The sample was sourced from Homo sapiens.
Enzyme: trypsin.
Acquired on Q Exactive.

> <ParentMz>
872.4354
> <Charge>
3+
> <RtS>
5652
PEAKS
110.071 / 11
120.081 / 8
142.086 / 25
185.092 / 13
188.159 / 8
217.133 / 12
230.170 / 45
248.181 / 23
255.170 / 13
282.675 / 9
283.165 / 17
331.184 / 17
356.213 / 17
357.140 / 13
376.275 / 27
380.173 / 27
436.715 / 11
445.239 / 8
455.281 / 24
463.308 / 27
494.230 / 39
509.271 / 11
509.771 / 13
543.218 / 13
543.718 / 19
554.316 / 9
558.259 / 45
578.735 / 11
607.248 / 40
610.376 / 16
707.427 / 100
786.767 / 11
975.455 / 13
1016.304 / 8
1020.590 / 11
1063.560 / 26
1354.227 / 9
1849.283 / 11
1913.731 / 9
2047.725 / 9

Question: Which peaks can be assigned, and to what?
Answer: y4 at 707.427 | tag ion at 230.170 | b9-H3PO4²⁺ at 558.259 | b9²⁺ at 607.248 | b7-H3PO4²⁺ at 494.230 | y2 at 463.308 | b5-H3PO4²⁺ at 380.173 | y1 at 376.275 | y8 at 1063.560 | b3-H3PO4 at 455.281 | b2-H3PO4 at 356.213 | y3 at 610.376 | int(PSGD) at 357.140 | int(PS) at 185.092 | b7²⁺ at 543.218 | b6-H3PO4²⁺ at 436.715 | imm(H) at 110.071 | b8²⁺ at 578.735 | imm(F) at 120.081

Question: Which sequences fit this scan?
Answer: (+229.16)-GS(+79.97)VHS(+79.97)LDAGLLLPSGDPFSK(+229.16) (prob. 99%)

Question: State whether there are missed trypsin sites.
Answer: No, none.

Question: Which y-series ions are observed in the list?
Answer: y1, y2, y3, y4 and y8.

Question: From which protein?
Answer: Rab GTPase-binding effector protein 1 (RABEP1, Q15276), residues 373 to 392.